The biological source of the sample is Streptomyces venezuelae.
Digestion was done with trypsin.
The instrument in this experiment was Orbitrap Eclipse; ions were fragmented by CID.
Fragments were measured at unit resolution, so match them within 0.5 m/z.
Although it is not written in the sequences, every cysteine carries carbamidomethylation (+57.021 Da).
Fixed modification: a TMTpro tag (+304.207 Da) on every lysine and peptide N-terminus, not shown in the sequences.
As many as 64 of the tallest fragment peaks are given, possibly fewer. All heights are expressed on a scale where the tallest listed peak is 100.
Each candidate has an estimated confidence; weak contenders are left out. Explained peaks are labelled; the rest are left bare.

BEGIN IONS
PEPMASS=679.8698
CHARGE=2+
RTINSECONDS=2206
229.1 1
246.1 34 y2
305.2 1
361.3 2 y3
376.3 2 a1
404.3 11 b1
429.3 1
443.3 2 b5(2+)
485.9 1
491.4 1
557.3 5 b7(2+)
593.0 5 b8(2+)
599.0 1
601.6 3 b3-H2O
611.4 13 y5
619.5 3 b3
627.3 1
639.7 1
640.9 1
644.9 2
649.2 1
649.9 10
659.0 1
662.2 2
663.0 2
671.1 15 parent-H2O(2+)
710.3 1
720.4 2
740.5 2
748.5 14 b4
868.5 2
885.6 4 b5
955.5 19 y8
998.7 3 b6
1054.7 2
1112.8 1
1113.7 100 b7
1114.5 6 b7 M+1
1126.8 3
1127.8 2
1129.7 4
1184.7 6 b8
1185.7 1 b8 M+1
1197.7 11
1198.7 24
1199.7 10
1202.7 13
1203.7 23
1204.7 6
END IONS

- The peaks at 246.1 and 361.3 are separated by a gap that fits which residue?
  A gap of 115.2 fits aspartate (D), residue mass 115.0.

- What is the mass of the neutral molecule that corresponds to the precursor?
  (m/z − 1.00728) × 2 = 1357.725 Da.

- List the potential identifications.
  1. VSQEHLDAR [almost certain]

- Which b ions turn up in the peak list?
  b1, b3, b4, b5, b6, b7 and b8.

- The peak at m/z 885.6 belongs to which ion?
  The peak at m/z 885.6 belongs to b5, i.e. the first 5 residues (VSQEH), charge 1+.

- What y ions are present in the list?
  y2, y3, y5 and y8.